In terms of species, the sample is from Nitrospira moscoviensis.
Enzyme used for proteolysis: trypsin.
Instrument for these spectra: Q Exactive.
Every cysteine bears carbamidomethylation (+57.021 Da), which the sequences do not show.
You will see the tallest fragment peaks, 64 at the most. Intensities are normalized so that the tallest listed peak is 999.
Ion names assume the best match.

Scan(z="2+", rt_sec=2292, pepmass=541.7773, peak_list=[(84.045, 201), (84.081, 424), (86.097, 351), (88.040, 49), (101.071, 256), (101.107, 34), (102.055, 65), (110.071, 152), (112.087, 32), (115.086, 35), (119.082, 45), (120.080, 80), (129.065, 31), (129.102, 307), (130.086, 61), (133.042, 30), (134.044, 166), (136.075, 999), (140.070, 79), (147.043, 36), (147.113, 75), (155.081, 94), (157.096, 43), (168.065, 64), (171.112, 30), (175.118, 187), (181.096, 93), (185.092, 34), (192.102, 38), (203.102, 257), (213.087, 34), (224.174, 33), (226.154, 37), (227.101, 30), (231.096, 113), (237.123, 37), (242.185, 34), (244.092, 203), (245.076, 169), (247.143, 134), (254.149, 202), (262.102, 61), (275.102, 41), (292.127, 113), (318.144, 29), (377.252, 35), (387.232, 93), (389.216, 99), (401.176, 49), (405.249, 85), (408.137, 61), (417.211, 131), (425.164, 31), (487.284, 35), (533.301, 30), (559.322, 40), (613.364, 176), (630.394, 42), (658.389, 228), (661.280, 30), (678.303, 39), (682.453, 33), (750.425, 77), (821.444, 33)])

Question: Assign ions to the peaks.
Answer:
imm. Q-NH3	84.045
imm. K-NH3	84.081
imm. L/I	86.097
imm. D	88.040
imm. Q	101.071
a1	101.107
y1	134.044
imm. Y	136.075
b2-H2O	224.174
b2	242.185
y2-H2O	244.092
y2-NH3	245.076
internal PGV	254.149
y2	262.102
internal YPG	318.144
a3	377.252
b3	405.249
y3-NH3	408.137
internal YPGV	417.211
y3	425.164
b5	559.322
a6	630.394
b6	658.389
y6-NH3	661.280
y6	678.303
b7	821.444

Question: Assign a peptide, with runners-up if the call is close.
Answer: {"KLYPGVYQD": "almost certain"}

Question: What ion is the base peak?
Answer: Identity of m/z 136.075: imm. Y - the immonium ion of tyrosine.